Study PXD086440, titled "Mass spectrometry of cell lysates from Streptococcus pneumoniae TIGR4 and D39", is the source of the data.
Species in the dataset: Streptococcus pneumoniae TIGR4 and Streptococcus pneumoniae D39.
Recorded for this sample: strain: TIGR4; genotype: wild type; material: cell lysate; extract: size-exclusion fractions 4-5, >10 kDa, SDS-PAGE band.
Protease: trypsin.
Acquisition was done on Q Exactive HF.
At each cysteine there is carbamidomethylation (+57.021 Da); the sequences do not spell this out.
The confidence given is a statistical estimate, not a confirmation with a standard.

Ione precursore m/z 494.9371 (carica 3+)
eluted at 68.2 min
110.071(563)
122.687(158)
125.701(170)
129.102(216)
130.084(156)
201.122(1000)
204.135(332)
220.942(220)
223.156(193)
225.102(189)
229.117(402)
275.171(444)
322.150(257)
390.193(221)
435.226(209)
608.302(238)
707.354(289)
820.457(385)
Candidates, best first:
1. VEPSHILVAFDAGK: 0.90
PTMs: none; Chemical formula: C68H107N17O20; Calculated monoisotopic mass: 1481.7878 Da; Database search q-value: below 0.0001; Protein match: DNA polymerase I (polA, P59199); Location: 54-67; Observed mass: 1481.789 Da; Order taken from the database: V1-E2, P3-I6, L7-V8, A9-F10, G13-K14
Assigned peaks: 201.122 = a2 | 110.071 = immonium H | 275.171 = y3 | 229.117 = b2 | 820.457 = y8 | 204.135 = y2 | 322.150 = internal PSH | 608.302 = y6 | 390.193 = y4 | 129.102 = y1-H2O | 130.084 = y1-NH3